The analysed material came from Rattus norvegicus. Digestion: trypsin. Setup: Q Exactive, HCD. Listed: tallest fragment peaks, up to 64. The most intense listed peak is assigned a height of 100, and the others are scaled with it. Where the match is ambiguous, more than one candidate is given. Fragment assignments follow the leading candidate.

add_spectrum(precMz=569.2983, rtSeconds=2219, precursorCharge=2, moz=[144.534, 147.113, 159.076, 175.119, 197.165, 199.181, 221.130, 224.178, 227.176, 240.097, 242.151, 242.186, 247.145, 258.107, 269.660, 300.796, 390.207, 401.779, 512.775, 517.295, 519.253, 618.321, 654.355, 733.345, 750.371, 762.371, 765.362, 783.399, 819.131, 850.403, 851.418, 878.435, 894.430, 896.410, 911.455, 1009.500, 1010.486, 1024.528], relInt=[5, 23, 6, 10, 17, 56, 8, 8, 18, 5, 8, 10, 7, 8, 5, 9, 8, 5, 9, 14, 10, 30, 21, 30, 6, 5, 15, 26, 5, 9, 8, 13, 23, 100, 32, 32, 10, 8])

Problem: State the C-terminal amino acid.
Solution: R (arginine).

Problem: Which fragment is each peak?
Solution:
y1 175.12
b2-H2O 224.18
b2 242.19
y3 390.21
y4 519.25
y5 618.32
y6 733.35
y7 896.41
y8 1009.50

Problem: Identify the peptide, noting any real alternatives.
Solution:
1. KIYDVEQSR, confident

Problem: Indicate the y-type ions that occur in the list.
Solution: y1, y3, y4, y5, y6, y7 and y8.

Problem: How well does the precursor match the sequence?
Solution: Calc. m/z 569.2986, error -0.5 ppm.

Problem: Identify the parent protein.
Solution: IQ motif containing GTPase activating protein 2 (Iqgap2, A0A8I6AM38), residues 91 to 99; it is shared, with other genes numbering 1.

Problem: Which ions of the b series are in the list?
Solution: b2.